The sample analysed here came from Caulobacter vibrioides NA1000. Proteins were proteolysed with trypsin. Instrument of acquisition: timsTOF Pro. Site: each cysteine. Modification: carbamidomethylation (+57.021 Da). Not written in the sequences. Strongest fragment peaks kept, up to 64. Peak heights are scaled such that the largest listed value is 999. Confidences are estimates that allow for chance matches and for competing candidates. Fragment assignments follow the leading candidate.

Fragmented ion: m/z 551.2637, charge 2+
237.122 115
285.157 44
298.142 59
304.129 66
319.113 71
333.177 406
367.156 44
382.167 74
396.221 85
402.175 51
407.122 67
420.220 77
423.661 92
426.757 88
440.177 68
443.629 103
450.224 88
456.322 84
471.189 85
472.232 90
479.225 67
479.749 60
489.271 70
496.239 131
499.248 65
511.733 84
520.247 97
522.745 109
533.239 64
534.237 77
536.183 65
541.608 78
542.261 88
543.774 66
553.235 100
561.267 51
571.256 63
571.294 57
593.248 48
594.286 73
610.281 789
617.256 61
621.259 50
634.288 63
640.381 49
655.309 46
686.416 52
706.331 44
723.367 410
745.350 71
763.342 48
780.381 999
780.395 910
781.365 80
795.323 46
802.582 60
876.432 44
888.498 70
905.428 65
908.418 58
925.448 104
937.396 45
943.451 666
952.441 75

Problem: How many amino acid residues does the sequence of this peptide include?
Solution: Residues: 10.

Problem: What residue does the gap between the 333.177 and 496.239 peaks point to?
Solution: For a gap of 163.062, the match is tyrosine (Y), with residue mass 163.063.

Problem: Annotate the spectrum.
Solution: 333.18 is y(3), 496.24 is y(4), 610.28 is y(5), 723.37 is y(6), 780.40 is y(7), 943.45 is y(8), 472.23 is y(8)(2+), 522.75 is y(9)(2+), 593.25 is y(5)-17, 706.33 is y(6)-17, 925.45 is y(8)-18, 304.13 is b(3)-18, 937.40 is b(9)-18, 542.26 is parent-18(2+), 285.16 is GLN internal

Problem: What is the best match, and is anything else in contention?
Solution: {"GTYGLNYGEK": "confident, 99%"}

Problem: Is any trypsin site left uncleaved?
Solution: It has none.

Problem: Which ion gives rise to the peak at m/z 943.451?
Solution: m/z 943.451 represents y(8), namely the last 8 residues (YGLNYGEK), charge 1+.